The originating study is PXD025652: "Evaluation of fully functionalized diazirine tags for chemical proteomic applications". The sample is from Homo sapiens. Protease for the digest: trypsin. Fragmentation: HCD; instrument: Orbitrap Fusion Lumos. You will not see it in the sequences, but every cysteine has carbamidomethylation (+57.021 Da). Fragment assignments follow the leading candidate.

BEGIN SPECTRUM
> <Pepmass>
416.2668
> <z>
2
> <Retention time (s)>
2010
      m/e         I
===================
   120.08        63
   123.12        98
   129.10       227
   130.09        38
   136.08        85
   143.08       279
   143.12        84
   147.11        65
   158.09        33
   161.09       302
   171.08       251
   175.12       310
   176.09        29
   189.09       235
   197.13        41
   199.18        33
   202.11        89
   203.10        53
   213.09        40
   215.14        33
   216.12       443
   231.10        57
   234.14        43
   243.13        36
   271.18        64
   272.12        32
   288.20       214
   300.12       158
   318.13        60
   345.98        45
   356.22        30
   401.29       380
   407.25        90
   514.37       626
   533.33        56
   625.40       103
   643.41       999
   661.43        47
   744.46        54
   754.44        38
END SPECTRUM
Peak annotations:
ion	m/z
y6-H2O	643.41
y1-H2O	129.10
a2	143.12
y1	147.11
y5	533.33
y6	661.43
y2	234.14
y1-NH3	130.09
y4-NH3++	215.14
Best candidate: GLKSLVSK, tentative, 50%; else GIKSLVSK, tentative, 50%
Measured neutral mass: 830.519 Da